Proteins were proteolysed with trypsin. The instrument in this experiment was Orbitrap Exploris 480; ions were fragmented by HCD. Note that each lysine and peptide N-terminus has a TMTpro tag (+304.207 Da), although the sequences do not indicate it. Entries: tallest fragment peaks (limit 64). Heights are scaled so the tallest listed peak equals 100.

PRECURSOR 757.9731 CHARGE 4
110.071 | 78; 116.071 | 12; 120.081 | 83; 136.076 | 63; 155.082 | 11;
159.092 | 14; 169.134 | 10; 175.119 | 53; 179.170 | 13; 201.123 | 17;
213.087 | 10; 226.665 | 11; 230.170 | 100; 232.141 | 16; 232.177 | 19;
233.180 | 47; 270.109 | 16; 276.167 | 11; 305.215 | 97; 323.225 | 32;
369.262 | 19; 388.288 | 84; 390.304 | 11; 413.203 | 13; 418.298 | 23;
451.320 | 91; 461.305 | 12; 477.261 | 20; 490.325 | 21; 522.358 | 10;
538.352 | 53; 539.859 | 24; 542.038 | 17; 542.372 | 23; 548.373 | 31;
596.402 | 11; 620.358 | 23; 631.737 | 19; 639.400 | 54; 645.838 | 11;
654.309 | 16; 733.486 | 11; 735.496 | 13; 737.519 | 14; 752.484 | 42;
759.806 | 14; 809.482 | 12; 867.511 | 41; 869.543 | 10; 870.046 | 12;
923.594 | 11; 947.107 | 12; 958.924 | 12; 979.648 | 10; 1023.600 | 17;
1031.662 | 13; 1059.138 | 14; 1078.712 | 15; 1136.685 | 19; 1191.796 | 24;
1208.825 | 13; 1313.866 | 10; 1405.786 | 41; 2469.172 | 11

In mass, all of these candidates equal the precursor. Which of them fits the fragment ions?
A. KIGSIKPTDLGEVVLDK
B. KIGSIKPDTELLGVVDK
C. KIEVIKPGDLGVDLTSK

Selected: C, KIEVIKPGDLGVDLTSK. Ion matches (b and y): 3 for A, 3 for B and 20 for C.

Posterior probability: 0.99
Interpreted peaks: y1 (451.320), y2 (538.352), y3 (639.400), y4 (752.484), y5 (867.511), y7 (1023.600), y8 (1136.685), y11 (1405.786), b1 (737.519), b1^2 (369.262), b3 (979.648), b3^2 (490.325), b4 (1078.712), b4^2 (539.859), b5 (1191.796), b5^2 (596.402), b6^3 (542.038), b9^2 (947.107), b9^3 (631.737), b13^3 (759.806), int PGD (270.109), whole tag (305.215), b6^3 iso1 (542.372)